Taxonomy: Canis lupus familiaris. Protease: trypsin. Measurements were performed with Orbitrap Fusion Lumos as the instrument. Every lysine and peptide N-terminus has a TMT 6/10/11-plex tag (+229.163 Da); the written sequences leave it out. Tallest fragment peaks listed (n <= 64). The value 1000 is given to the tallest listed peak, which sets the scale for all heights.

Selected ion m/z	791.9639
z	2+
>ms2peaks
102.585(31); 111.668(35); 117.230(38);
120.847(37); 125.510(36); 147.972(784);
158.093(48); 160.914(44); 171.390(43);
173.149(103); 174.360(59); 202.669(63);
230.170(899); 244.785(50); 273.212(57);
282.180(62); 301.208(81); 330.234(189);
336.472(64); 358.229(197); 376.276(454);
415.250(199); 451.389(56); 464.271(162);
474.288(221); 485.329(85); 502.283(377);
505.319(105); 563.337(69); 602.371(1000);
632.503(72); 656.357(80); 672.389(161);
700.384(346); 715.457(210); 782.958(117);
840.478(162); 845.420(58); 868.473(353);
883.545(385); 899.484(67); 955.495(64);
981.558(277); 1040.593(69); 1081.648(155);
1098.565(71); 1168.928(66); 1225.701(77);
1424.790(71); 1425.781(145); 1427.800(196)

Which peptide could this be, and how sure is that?
1. QGSPTPALPEK: 99%

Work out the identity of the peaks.
m/z 230.170: tag ion
m/z 282.180: int(PAL)
m/z 330.234: a1
m/z 358.229: b1
m/z 376.276: y1
m/z 415.250: b2
m/z 474.288: a3
m/z 502.283: b3
m/z 505.319: y2
m/z 602.371: y3
m/z 672.389: a5
m/z 700.384: b5
m/z 715.457: y4
m/z 782.958: p-H2O^2
m/z 840.478: a7
m/z 868.473: b7
m/z 883.545: y6
m/z 981.558: b8
m/z 1081.648: y8
m/z 1225.701: y10

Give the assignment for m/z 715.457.
The ion y4 gives the peak at m/z 715.457; it corresponds to the last 4 residues (LPEK), charge 1+.

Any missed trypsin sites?
There are none.